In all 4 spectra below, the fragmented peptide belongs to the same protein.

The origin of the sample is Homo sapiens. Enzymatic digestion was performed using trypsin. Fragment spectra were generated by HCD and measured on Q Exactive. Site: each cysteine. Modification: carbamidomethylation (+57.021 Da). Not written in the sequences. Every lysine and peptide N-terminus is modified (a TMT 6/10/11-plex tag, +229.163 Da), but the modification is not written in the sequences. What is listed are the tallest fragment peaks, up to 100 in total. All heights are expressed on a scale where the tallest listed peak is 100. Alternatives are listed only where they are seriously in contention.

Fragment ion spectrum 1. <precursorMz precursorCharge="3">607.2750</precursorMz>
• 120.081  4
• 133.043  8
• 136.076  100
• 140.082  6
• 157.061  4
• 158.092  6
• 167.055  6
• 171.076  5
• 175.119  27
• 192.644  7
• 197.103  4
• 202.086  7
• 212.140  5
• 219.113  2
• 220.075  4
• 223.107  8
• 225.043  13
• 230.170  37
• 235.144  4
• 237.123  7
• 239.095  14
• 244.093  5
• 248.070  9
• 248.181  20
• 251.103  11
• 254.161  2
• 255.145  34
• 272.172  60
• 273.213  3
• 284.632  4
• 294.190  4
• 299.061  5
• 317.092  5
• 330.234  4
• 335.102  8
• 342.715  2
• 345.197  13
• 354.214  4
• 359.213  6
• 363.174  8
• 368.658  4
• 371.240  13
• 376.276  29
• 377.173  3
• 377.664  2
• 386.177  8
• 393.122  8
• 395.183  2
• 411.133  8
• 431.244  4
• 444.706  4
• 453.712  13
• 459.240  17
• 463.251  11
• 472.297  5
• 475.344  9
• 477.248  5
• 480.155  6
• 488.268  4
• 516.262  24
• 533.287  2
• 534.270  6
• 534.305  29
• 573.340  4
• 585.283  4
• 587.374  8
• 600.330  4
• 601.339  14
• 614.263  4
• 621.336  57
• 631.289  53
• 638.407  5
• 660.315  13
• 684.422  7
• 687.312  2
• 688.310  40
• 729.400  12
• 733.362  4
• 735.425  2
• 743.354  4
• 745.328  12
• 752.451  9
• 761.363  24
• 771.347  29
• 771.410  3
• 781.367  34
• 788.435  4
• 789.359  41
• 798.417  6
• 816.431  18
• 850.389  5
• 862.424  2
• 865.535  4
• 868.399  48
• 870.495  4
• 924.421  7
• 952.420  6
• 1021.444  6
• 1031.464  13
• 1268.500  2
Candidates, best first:
1) DNGN(deam)GTYSCSYVPR	confident, 99%
Marked peaks: imm C(cam) at 133.043, imm Y at 136.076, y1-NH3 at 158.092, y1 at 175.119, internal-SC-CO at 220.075, internal-YS-CO at 223.107, intact tag at 230.170, internal-SC at 248.070, internal-YS at 251.103, y2-H2O at 254.161, y2-NH3 at 255.145, y2 at 272.172, internal-SCS-H2O at 317.092, internal-SCS at 335.102, b1 at 345.197, y3-NH3 at 354.214, y3 at 371.240, internal-YSC-H2O at 393.122, internal-YSC at 411.133, a2 at 431.244, b2 at 459.240, a3 at 488.268, b3 at 516.262, y4 at 534.305, b4-NH3 at 614.263, y5 at 621.336, b4 at 631.289, a5 at 660.315, b5 at 688.310, a6 at 761.363, b6-H2O at 771.347, y6 at 781.367, b6 at 789.359, y7-H2O at 850.389, y7 at 868.399, a7 at 924.421, b7 at 952.420, b8-H2O at 1021.444, y8 at 1031.464, b10-H2O at 1268.500

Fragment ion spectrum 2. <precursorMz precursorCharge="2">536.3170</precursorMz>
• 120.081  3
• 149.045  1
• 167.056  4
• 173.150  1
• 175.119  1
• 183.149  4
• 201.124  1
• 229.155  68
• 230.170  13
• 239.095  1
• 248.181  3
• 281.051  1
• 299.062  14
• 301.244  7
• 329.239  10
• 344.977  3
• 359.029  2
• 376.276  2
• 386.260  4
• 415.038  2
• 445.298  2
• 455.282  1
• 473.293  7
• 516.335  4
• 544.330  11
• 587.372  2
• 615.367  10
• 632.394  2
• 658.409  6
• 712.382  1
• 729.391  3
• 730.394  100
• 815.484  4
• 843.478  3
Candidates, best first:
1) VGSAADIPI	confident, 99%
Marked peaks: y2 at 229.155, intact tag at 230.170, a1 at 301.244, b1 at 329.239, b2 at 386.260, a3 at 445.298, b3-H2O at 455.282, b3 at 473.293, a4 at 516.335, b4 at 544.330, a5 at 587.372, b5 at 615.367, b6-H2O at 712.382, b6 at 730.394, a7 at 815.484, b7 at 843.478

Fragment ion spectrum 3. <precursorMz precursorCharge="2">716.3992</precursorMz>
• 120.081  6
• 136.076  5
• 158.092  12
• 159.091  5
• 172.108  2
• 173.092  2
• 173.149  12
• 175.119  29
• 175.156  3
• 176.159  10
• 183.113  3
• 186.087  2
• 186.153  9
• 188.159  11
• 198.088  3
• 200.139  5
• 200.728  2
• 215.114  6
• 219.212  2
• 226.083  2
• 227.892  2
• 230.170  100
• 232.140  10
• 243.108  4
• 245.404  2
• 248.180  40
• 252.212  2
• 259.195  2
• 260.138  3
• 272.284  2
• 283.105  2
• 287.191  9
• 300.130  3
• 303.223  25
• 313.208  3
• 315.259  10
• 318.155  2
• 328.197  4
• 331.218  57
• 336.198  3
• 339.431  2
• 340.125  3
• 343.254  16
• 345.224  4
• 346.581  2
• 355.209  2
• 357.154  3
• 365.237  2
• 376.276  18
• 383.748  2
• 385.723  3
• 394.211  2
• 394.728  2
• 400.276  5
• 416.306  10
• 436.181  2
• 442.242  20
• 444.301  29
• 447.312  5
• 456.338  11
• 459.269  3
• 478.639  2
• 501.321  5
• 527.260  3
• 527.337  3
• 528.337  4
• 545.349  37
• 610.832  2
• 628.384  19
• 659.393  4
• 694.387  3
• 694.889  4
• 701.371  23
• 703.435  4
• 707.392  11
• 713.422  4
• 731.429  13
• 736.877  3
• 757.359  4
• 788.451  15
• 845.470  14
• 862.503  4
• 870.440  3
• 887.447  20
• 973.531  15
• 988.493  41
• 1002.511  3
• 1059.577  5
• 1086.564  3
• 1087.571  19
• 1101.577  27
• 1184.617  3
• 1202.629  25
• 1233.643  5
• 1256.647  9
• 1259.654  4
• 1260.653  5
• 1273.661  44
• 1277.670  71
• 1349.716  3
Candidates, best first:
1) TITWGGQNIGR	confident, 99%
Marked peaks: y1-NH3 at 158.092, imm W at 159.091, y1 at 175.119, internal-GQ at 186.087, y2-NH3 at 215.114, intact tag at 230.170, y2 at 232.140, internal-QN at 243.108, internal-GQN at 300.130, a1 at 303.223, y3-NH3 at 328.197, b1 at 331.218, y3 at 345.224, internal-GGQN at 357.154, a2 at 416.306, y4-NH3 at 442.242, b2 at 444.301, y4 at 459.269, b3-H2O at 527.337, b3 at 545.349, y7 at 701.371, a4 at 703.435, prec-H2O++ at 707.392, b4-H2O at 713.422, b4 at 731.429, b5 at 788.451, b6 at 845.470, y8 at 887.447, b7 at 973.531, y9 at 988.493, a8 at 1059.577, b8 at 1087.571, y10 at 1101.577

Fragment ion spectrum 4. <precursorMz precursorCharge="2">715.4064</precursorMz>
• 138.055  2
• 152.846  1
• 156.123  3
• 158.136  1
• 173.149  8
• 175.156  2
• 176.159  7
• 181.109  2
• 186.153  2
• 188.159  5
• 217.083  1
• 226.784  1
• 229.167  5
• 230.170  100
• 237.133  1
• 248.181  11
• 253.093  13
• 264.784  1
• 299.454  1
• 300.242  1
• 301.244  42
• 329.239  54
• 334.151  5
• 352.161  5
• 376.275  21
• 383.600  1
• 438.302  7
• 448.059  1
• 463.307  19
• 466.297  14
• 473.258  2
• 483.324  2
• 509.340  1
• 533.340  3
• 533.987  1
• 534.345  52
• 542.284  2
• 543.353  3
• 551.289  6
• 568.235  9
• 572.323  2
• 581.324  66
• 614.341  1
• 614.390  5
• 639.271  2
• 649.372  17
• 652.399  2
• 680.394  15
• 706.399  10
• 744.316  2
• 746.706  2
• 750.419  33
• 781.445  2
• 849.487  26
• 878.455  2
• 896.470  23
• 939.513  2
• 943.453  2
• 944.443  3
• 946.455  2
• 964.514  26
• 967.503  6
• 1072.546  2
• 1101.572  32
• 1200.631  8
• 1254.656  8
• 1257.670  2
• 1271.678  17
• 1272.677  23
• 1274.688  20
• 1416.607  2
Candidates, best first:
1) VHDVTDASK	confident, 99%
Marked peaks: internal-TD at 217.083, intact tag at 230.170, internal-HD at 253.093, a1 at 301.244, b1 at 329.239, internal-HDV at 352.161, y1 at 376.275, a2 at 438.302, y2 at 463.307, b2 at 466.297, y3 at 534.345, y8-H2O++ at 542.284, y8++ at 551.289, b3 at 581.324, y4 at 649.372, a4 at 652.399, b4 at 680.394, prec-H2O++ at 706.399, y5 at 750.419, b5 at 781.445, y6 at 849.487, b6-H2O at 878.455, b6 at 896.470, a7 at 939.513, y7 at 964.514, b7 at 967.503, y8 at 1101.572

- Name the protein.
  Filamin-A (FLNA, P21333).